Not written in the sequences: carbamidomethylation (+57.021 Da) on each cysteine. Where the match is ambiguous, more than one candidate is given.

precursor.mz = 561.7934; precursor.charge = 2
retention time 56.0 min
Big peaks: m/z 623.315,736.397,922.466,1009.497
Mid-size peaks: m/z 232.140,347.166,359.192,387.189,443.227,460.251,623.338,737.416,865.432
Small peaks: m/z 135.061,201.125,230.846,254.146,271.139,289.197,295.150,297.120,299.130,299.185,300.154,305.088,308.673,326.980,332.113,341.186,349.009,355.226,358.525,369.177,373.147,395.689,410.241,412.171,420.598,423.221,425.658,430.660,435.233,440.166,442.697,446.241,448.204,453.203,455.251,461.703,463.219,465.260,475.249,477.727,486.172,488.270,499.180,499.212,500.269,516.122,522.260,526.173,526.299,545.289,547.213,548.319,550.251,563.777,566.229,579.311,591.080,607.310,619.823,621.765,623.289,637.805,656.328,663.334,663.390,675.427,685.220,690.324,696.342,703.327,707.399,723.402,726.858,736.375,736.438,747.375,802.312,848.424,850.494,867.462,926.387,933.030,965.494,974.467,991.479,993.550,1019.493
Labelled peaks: {"y2 +GR": 232.140, "y3 +N(deam)": 347.166, "y4 +I": 460.251, "y5 +Y": 623.315, "y6 +I": 736.397, "y7 +E": 865.432, "y8 +G": 922.466, "y9 +S": 1009.497, "b2 +IS": 201.125, "b4 +GE": 387.189, "b5 +I": 500.269, "b6 +Y": 663.334, "y4-NH3": 443.227, "y7-NH3": 848.424, "y9-H2O": 991.479, "b4-H2O": 369.177, "a4": 359.192, "int(GEI)": 300.154, "int(GEIY)": 463.219}
Proposed sequence: ISGEIYIN(deam)GR
Confidence: confident, 99%
Competing matches: none
Mods: deamidation on N8; Monoisotopic mass: 1121.5717 Da; Precursor mass error: +0.5 ppm; Share of listed intensity explained: 56%; Bond coverage: 8 of 9; Species: Schizosaccharomyces pombe; Neutral mass: 1121.572 Da

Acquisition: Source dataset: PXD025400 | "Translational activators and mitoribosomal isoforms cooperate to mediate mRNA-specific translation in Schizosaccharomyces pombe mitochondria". The origin of the sample is Schizosaccharomyces pombe 927. Experimental condition: material: mitochondria; extract: anti-cMyc immunoprecipitate. Digestion: trypsin. Instrument for these spectra: timsTOF Pro.